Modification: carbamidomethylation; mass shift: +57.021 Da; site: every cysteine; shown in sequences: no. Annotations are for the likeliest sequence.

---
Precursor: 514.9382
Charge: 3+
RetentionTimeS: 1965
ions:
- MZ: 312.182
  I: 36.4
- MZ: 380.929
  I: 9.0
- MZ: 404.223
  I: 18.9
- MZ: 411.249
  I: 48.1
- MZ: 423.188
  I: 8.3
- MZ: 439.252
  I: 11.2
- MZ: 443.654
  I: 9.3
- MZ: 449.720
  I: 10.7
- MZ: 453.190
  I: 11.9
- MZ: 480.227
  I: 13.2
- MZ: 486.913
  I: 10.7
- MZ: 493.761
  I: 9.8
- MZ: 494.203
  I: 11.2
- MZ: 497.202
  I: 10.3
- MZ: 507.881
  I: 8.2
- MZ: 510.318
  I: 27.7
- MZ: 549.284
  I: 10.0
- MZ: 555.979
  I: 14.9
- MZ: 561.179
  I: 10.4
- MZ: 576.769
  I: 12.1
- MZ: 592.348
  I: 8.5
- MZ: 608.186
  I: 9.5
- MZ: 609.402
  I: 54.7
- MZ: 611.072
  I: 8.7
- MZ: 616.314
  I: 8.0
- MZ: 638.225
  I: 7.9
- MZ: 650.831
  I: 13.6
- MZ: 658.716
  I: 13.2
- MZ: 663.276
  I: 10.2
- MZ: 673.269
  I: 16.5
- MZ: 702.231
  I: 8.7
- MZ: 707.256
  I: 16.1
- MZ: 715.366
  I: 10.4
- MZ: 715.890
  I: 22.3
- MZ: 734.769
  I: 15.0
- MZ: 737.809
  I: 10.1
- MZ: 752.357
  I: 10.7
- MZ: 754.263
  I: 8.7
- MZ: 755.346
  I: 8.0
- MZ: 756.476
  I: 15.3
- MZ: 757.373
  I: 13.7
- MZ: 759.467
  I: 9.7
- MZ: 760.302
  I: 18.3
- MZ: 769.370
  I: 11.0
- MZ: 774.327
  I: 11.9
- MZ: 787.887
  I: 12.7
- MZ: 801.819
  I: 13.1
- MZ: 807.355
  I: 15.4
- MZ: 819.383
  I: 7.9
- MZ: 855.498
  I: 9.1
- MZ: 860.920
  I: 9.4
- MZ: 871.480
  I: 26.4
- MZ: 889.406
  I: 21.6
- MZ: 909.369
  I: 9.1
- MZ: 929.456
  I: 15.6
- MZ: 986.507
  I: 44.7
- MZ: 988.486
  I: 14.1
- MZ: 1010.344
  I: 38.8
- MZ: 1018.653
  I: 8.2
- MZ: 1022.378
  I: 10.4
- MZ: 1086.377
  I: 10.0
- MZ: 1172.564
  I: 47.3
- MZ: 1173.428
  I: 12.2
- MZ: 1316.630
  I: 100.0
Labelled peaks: {"312.182": "y2", "411.249": "y3", "510.318": "y4", "871.480": "y7", "986.507": "y8", "493.761": "y8++", "1172.564": "y9", "1316.630": "y11", "715.366": "y12++", "592.348": "y5-NH3"}
Best match: ILSGWDDFVVVHR - 0.99
Mods: none
Formula: C72H107N19O19
Theoretical neutral mass: 1541.7991 Da
Cleavages seen: 8 of 12
Order taken from the database: S3-G4, D7-V9, H12-R13

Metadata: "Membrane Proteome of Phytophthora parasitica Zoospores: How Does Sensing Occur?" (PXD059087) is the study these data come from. The sample material stems from Phytophthora nicotianae. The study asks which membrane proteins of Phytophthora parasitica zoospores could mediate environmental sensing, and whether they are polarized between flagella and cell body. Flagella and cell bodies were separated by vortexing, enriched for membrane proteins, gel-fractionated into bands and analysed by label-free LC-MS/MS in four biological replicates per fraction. The sample: material: zoospore flagella membrane fraction; time: zoospore stage; medium: V8 liquid medium, then 2% water agar for 7 days, zoospores released in water; extract: membrane-enriched (Mem-PER), SDS-PAGE gel band in-gel tryptic digest. Proteolytic enzyme: trypsin. Spectra were acquired on timsTOF Pro.